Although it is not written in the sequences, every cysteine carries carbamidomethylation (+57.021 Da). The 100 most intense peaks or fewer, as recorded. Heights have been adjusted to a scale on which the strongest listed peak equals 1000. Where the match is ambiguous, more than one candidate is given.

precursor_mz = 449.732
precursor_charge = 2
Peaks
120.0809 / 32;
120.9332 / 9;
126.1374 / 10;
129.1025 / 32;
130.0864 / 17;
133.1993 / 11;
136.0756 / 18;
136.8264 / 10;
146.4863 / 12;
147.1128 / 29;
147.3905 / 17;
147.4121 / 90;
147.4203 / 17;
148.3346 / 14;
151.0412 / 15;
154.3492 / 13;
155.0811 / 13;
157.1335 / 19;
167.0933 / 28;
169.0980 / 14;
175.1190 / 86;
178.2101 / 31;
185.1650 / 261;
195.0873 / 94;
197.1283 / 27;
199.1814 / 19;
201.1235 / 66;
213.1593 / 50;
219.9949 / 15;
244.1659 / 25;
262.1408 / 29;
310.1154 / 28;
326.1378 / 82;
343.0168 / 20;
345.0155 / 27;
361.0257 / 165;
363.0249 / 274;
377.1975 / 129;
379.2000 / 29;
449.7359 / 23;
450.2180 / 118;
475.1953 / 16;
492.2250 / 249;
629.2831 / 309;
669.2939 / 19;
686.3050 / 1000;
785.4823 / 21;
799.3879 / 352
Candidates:
#1 VLGHDAMR | almost certain
PTMs: none
Elemental formula: C37H63N13O11S
Theoretical neutral mass: 897.4491 Da
Backbone bonds with an ion: 6 of 7
Neutral mass: 897.449 Da
Residues whose order the peaks leave open: A6-M7
Peak annotations:
ion	m/z
y6	686.3050
y7	799.3879
y5	629.2831
a2	185.1650
y4	492.2250
y3	377.1975
internal-GH	195.0873
y1	175.1190
b2	213.1593
internal-GHD	310.1154
internal-GH-CO	167.0933
prec++	449.7359
y4-NH3	475.1953

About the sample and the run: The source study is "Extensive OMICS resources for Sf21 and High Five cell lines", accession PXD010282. The study's record names Spodoptera frugiperda and Trichoplusia ni. Experimental condition: strain: High Five; material: cells; extract: tryptic peptides, high pH reversed-phase prefractionated; method: MaxQuant Andromeda peak list, HCD FTMS. The digesting enzyme was trypsin. The peak lists were processed by MaxQuant, which moves fragments of known charge to their 1+ m/z.